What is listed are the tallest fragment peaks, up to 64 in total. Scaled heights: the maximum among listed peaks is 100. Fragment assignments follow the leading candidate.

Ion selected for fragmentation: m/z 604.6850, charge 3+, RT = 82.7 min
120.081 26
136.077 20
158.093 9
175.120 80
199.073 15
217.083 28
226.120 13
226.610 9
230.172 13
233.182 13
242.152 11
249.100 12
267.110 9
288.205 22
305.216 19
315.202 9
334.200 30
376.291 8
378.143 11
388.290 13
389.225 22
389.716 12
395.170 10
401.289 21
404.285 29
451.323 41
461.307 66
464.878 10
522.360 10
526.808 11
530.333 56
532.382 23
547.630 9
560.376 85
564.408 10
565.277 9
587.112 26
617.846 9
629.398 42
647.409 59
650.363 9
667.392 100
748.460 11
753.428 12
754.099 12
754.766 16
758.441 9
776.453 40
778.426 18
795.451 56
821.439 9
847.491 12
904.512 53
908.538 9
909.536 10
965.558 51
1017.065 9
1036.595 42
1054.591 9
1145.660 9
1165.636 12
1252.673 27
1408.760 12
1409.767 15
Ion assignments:
mz,ion
175.120,y1
288.205,y2
401.289,y3
530.333,y4
667.392,y5
334.200,y5++
795.451,y6
908.538,y7
965.558,y8
1036.595,y9
1165.636,y10
1252.673,y11
1408.760,y13
404.285,b1
461.307,b2
560.376,b3
647.409,b4
776.453,b5
847.491,b6
904.512,b7
1145.660,b9
158.093,y1-NH3
650.363,y5-NH3
778.426,y6-NH3
389.225,y6-H2O++
389.716,y6-NH3++
629.398,b4-H2O
758.441,b5-H2O
376.291,a1
532.382,a3
748.460,a5
199.073,int(SE-H2O)
217.083,int(SE)
242.152,int(LQ)
249.100,int(HE-H2O)
267.110,int(HE)
395.170,int(QHE)
305.216,whole tag
909.536,y7 M+1
1409.767,y13 M+1
Proposed sequence: [+304.2071]-VGVSEAGLQHEILR
Probability: 0.99
Mods: a TMTpro tag on the N-terminus; Calculated mass: 1811.0226 Da; Intensity explained: 78%; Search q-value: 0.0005; From protein: E3 ubiquitin-protein ligase LRSAM1 (Lrsam1, Q80ZI6); Protein positions: 611-624; Measured neutral mass: 1811.033 Da

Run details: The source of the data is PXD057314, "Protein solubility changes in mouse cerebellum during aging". Organism(s): Mus musculus. Sample conditions: run type: fraction series; material: cerebellum; fraction: 64. enzyme=trypsin. The measurements used Orbitrap Exploris 480 as the mass spectrometer and HCD for fragmentation.